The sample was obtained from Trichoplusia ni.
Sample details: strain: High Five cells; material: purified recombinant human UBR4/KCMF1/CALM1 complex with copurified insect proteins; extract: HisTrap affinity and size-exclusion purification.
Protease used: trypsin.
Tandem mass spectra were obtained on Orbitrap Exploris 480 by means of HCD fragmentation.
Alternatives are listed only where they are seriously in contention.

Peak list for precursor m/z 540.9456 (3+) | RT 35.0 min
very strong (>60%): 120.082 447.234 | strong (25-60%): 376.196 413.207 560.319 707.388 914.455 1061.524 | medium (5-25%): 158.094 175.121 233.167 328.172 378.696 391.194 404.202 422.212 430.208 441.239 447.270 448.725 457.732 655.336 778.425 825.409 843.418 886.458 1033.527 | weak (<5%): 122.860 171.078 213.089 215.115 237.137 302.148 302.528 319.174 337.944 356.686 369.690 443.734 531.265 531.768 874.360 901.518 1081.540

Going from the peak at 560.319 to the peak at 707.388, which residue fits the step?
The gap equals 147.069 and corresponds to phenylalanine (F), which has a residue mass of 147.068.

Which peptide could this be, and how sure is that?
FRHVDTSAFLAGSGR (99%)

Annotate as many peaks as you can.
120.082 [Imm-F]; 158.094 [y1-NH3+]; 175.121 [y1+]; 215.115 [y2-NH3+]; 237.137 [HV internal]; 302.148 [y3-NH3+]; 319.174 [y3+]; 328.172 [b5++]; 369.690 [b6-H2O++]; 376.196 [y4+]; 378.696 [b6++]; 413.207 [b7-H2O++]; 422.212 [b7++]; 430.208 [y5-NH3+]; 441.239 [b3+]; 447.234 [y5+]; 448.725 [b8-H2O++]; 457.732 [b8++]; 531.265 [b9++]; 531.768 [b9++ isotope]; 560.319 [y6+]; 655.336 [b5+]; 707.388 [y7+]; 778.425 [y8+]; 825.409 [b7-H2O+]; 843.418 [b7+]; 886.458 [a8+]; 914.455 [b8+]; 1033.527 [a9+]; 1061.524 [b9+]; 1081.540 [y11+]